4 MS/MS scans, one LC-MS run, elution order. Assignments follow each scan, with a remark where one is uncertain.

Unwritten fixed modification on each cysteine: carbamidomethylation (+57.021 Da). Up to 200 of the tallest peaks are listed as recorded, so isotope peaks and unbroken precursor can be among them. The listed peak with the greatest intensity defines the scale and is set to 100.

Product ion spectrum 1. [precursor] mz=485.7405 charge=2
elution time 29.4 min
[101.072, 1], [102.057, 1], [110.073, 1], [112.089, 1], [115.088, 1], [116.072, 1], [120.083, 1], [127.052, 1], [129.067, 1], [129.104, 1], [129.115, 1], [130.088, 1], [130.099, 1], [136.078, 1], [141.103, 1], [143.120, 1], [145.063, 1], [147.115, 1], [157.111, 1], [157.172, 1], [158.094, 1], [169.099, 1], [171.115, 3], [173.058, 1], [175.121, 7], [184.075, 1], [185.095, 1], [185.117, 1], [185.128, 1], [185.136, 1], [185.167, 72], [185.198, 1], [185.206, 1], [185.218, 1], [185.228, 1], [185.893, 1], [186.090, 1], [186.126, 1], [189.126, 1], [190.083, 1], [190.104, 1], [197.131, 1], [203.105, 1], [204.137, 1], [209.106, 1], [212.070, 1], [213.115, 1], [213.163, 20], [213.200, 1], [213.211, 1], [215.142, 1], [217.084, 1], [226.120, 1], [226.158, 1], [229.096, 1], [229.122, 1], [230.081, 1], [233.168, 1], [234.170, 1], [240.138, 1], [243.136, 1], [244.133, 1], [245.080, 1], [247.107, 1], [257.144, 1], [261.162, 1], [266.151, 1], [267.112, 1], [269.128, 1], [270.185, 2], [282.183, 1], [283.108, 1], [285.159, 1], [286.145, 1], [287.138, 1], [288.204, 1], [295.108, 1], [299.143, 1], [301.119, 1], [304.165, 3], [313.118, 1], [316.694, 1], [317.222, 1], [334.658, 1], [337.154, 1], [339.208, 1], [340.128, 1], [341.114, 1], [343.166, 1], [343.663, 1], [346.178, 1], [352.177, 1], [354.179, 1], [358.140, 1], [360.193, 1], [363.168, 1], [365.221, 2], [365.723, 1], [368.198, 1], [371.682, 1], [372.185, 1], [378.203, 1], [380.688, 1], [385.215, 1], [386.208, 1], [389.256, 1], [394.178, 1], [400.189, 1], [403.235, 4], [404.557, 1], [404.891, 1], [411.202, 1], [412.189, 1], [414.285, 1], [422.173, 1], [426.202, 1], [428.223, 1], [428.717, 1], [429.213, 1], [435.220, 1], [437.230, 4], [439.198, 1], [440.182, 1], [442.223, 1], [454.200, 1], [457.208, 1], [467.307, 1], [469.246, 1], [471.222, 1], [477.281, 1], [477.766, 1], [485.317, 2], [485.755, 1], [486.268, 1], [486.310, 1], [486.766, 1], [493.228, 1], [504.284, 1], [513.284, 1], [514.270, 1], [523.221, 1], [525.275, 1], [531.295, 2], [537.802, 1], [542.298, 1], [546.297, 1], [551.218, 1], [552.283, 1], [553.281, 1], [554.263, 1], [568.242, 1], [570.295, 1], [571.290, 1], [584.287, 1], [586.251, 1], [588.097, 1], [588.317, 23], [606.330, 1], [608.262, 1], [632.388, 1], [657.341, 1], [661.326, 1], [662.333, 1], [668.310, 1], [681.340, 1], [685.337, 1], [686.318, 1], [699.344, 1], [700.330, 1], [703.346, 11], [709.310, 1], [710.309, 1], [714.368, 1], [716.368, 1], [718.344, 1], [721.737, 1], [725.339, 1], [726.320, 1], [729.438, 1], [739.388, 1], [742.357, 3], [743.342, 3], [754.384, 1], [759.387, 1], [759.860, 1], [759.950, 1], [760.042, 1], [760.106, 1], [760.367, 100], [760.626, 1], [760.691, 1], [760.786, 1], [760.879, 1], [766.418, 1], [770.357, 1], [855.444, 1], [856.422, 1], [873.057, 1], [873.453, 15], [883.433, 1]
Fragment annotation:
- y_1 +K, 147.115
- y_4 +M[+15.9949]YE, 586.251
- y_5^2+ +V, 343.166
- y_6 +G, 742.357
- y_6^2+, 371.682
- y_7 +I, 855.444
- y_7^2+, 428.223
- b_2 +DI, 229.122
- b_3 +G, 286.145
- b_4 +V, 385.215
- y_1-NH3, 130.088
- y_4-H2O, 568.242
- y_5-NH3^2+, 334.658
- y_6-NH3^2+, 363.168
- imm(E), 102.057
- imm(Y), 136.078
- y_6^2+ M+1, 372.185
Suggested sequence: DIGVM[+15.9949]YEK
How sure: 35%
Competing matches: none in contention

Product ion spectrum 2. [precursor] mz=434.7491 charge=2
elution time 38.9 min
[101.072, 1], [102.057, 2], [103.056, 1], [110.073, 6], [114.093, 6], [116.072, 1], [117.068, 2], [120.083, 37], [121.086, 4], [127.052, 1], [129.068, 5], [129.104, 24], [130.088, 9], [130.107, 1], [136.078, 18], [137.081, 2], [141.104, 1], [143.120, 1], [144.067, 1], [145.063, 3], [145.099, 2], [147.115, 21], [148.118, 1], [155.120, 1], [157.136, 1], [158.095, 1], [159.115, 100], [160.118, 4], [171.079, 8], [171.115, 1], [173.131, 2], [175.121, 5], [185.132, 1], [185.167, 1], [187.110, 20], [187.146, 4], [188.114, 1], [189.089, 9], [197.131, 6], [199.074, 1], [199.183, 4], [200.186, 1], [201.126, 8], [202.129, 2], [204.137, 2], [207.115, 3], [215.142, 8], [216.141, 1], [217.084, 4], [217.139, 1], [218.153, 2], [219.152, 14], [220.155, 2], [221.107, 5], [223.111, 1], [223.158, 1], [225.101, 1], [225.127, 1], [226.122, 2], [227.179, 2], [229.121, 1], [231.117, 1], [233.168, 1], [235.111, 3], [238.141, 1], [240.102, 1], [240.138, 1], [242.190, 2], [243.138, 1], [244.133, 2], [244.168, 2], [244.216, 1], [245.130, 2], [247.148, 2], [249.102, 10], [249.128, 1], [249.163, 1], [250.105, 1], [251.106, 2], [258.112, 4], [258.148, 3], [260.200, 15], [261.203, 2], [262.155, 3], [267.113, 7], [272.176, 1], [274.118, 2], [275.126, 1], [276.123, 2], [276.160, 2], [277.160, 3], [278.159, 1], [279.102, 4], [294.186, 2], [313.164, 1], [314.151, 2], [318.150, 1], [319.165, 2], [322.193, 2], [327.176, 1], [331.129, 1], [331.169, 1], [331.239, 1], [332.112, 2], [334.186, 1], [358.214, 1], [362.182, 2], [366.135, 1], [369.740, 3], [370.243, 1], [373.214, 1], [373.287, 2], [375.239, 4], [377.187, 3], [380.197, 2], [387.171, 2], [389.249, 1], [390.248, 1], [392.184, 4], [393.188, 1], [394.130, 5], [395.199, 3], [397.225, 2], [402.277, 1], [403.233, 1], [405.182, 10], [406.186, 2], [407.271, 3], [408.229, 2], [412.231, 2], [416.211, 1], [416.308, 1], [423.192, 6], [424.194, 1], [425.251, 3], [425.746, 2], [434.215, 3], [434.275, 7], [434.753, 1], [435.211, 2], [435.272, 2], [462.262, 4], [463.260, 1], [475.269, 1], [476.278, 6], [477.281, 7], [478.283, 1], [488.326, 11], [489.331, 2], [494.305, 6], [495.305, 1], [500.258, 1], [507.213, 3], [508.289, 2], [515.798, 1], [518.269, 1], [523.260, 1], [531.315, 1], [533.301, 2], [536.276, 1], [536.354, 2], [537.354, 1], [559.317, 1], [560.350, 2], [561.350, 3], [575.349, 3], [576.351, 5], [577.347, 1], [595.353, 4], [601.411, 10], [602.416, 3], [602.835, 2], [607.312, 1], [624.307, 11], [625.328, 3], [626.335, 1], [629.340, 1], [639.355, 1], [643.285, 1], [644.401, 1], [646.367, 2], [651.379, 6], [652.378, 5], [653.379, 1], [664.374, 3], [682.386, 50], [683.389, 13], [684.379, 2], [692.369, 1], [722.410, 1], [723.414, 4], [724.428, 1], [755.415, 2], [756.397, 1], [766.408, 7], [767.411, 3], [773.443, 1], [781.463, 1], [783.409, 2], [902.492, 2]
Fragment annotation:
- y_1 +K, 147.115
- y_2 +I, 260.200
- y_3 +F, 407.271
- y_4 +S, 494.305
- y_5 +T, 595.353
- y_6 +S, 682.386
- y_7 +V, 781.463
- b_2 +SV, 187.110
- y_1-H2O, 129.104
- y_1-NH3, 130.088
- y_2-H2O, 242.190
- y_3-NH3, 390.248
- y_4-NH3, 477.281
- y_6-H2O, 664.374
- a_2, 159.115
- precursor-H2O^2+, 425.746
- ST-H2O internal, 171.079
- ST internal, 189.089
- SF-CO internal, 207.115
- SF internal, 235.111
- STS-H2O internal, 258.112
- STS internal, 276.123
- STSF internal, 423.192
- imm(F), 120.083
- imm(F) M+1, 121.086
- y_1-H2O M+1, 130.107
- y_1 M+1, 148.118
- a_2 M+1, 160.118
- b_2 M+1, 188.114
- y_2 M+1, 261.203
- STSF internal M+1, 424.194
- y_4-NH3 M+1, 478.283
- y_4 M+1, 495.305
- y_6 M+1, 683.389
Suggested sequence: SVSTSFIK
How sure: 95%
Competing matches: none in contention
Explained intensity: 46%
Cleavages seen: 7 of 7
Further peaks fit a co-eluting peptide: TDDYLIK [z=2] - b_2 217.084, b_3 332.112, y_3 373.287, y_4 536.354, y_5 651.379, y_6 766.408

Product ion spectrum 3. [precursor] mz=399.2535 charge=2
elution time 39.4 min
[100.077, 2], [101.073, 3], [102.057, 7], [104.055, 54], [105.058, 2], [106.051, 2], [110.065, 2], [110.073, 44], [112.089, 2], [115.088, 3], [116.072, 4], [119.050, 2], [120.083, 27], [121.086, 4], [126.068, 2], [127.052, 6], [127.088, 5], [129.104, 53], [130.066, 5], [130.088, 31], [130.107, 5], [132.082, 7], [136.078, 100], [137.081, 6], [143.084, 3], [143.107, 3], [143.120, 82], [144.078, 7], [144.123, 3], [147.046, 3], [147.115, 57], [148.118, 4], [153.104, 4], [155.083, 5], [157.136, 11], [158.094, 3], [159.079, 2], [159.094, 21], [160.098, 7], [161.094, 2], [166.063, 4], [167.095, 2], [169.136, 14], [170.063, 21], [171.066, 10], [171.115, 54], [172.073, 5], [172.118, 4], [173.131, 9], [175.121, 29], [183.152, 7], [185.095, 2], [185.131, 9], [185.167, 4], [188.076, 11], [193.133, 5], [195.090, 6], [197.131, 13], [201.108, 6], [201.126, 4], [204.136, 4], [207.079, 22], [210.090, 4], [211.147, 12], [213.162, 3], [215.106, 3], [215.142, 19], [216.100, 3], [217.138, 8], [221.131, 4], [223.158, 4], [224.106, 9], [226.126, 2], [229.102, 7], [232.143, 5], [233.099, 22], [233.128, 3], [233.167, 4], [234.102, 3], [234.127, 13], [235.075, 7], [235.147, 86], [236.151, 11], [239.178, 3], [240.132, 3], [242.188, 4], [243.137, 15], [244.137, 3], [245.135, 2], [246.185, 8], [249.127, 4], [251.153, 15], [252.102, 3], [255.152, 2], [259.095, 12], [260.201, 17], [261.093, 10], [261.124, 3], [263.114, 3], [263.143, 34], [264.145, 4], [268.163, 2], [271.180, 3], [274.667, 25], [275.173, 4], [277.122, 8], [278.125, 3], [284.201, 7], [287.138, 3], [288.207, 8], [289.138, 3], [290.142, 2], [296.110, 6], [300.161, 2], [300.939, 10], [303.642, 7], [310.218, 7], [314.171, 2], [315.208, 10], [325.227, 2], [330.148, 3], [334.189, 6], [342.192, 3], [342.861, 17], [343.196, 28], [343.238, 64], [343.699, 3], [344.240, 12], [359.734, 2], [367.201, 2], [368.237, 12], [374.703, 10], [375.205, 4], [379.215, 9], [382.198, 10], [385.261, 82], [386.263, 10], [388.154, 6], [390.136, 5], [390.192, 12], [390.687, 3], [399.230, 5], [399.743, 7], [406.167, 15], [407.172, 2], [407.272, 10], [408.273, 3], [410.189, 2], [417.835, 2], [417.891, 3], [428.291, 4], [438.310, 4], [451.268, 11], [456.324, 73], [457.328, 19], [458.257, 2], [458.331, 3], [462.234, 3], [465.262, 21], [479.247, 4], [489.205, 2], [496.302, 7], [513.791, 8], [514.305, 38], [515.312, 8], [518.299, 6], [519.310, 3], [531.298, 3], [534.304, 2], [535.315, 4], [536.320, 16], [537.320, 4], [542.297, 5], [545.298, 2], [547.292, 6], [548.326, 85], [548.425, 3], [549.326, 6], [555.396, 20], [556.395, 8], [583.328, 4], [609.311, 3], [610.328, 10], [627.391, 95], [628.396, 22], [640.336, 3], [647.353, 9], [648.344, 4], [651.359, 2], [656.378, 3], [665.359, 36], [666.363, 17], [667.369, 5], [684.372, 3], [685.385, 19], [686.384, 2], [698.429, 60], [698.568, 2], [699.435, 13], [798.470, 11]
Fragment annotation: -
Suggested sequence: no peptide assigned

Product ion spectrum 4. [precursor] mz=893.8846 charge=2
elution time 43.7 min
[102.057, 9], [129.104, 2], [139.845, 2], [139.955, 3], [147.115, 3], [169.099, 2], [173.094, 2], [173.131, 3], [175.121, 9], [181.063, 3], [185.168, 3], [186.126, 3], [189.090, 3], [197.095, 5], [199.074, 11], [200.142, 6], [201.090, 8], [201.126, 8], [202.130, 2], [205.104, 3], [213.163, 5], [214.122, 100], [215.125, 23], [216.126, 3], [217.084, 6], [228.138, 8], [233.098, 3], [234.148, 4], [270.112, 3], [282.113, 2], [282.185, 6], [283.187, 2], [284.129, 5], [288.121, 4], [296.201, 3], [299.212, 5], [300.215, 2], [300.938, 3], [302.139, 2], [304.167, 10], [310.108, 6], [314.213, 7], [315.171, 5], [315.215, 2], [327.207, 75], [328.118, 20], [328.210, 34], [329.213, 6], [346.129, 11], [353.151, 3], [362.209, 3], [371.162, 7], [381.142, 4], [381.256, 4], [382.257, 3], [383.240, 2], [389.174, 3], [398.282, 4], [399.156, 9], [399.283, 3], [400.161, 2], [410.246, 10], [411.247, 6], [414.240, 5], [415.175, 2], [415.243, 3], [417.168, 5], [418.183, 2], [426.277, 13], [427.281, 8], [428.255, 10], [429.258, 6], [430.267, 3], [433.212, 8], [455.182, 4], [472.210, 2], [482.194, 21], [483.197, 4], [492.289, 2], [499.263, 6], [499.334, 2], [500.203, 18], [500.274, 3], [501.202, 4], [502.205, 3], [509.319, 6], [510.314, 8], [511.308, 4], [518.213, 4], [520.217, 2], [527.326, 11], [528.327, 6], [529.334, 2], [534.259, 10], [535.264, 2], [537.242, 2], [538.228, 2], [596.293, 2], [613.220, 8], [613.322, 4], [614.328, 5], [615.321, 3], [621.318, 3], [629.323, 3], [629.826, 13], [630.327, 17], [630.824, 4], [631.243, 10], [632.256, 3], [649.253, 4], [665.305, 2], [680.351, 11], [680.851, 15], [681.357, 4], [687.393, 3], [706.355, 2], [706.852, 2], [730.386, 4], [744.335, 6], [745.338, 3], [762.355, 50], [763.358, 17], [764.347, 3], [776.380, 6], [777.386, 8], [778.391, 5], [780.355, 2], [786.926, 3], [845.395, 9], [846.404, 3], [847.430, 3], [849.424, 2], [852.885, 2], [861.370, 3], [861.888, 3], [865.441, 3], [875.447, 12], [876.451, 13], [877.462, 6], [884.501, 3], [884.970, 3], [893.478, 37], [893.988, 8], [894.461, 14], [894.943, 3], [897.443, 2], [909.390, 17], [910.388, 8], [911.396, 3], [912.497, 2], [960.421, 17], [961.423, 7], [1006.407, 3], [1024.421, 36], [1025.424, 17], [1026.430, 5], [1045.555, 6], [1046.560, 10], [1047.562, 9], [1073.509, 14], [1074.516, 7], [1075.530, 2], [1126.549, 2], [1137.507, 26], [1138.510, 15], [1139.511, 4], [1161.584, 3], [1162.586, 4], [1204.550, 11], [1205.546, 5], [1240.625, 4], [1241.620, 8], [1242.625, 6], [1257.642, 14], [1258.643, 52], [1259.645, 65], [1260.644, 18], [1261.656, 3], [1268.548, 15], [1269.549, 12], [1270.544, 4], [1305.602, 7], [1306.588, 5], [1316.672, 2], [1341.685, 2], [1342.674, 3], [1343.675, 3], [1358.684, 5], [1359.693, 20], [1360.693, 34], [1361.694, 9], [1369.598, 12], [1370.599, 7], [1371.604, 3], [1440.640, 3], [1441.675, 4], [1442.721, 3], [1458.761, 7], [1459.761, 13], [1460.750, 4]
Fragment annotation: -
Suggested sequence: unidentified

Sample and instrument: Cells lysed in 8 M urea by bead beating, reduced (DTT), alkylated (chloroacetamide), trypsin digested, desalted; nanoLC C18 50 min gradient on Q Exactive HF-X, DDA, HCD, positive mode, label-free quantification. Sample conditions: material: bacterial cells; medium: meat simulation medium; time: exponential growth phase. Proteolysis was carried out with trypsin. Fragmentation by HCD; spectra measured on Q Exactive HF-X.